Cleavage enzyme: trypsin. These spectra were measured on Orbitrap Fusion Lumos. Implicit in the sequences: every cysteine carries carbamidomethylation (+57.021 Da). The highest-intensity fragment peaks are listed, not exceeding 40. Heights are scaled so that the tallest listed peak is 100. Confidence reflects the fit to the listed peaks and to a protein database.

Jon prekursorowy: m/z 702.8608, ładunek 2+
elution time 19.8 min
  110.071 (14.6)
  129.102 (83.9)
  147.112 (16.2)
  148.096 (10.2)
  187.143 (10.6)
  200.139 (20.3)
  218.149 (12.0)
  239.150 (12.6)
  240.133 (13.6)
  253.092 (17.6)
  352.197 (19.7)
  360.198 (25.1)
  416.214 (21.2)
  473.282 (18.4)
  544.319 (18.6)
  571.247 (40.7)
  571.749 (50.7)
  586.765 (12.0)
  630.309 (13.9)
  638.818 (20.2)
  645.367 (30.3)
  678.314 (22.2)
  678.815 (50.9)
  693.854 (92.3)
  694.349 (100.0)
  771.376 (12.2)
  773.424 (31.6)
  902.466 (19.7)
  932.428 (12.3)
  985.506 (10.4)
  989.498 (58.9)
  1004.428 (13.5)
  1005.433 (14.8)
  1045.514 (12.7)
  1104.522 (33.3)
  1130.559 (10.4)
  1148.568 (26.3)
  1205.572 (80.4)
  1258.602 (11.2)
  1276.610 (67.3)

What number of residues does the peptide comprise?
13 residues long.

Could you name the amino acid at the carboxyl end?
Arginine [R].

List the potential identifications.
KATDSEQTAIANR
Confidence: fairly confident, 90%

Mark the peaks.
360.198 (y(3)+ +ANR), 473.282 (y(4)+ +I), 544.319 (y(5)+ +A), 645.367 (y(6)+ +T), 773.424 (y(7)+ +Q), 902.466 (y(8)+ +E), 989.498 (y(9)+ +S), 1104.522 (y(10)+ +D), 1205.572 (y(11)+ +T), 1276.610 (y(12)+ +A), 200.139 (b(2)+ +KA), 416.214 (b(4)+ +TD), 932.428 (b(9)+), 1045.514 (b(10)+ +I), 1258.602 (y(12)-H2O+), 693.854 (precursor-H2O++), 694.349 (precursor-NH3++)

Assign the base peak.
mz=694.349; ion=precursor-NH3++; description=the whole peptide after loss of ammonia

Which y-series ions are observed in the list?
y3, y4, y5, y6, y7, y8, y9, y10, y11 and y12.